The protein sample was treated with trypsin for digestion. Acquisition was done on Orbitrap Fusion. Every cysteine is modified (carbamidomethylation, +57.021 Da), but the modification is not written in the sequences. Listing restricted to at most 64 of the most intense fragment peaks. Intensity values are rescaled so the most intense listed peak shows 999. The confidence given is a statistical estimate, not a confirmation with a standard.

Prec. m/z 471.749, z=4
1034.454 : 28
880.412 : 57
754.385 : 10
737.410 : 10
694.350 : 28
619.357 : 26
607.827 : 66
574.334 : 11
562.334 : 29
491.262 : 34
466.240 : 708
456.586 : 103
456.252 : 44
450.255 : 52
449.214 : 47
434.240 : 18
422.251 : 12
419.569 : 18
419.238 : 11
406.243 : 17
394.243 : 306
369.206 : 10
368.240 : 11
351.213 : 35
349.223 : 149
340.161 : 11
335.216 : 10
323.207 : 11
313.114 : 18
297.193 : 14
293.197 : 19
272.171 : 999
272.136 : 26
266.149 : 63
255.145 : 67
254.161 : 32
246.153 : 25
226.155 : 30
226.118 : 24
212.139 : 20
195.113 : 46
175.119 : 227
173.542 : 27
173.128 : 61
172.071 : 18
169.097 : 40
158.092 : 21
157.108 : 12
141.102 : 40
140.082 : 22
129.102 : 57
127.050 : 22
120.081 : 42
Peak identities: [(141.102, "int PA-CO"), (157.108, "y1-H2O"), (158.092, "y1-NH3"), (169.097, "int PA"), (172.071, "int GN"), (175.119, "y1"), (195.113, "int PP"), (226.118, "int PAG"), (226.155, "b2"), (246.153, "b5++"), (254.161, "y2-H2O"), (255.145, "y2-NH3"), (266.149, "int PPA"), (272.136, "int RD"), (272.171, "y2"), (323.207, "b3"), (340.161, "int PAGN"), (351.213, "int PPR"), (369.206, "y6++"), (394.243, "b4"), (434.240, "int PPAPA"), (466.240, "int DPPR"), (491.262, "int PPAPAG"), (562.334, "b6"), (619.357, "b7"), (737.410, "y6")]
Rank 1: KPPAPAGNGELDPPRDPR (prob. 99%)
PTMs: none
Molecular formula: C81H130N26O26
Calculated monoisotopic mass: 1882.9650 Da
Matched intensity: 75%
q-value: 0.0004
Order not fixed by the main ion series: K1-P2, N8-D12, P13-D16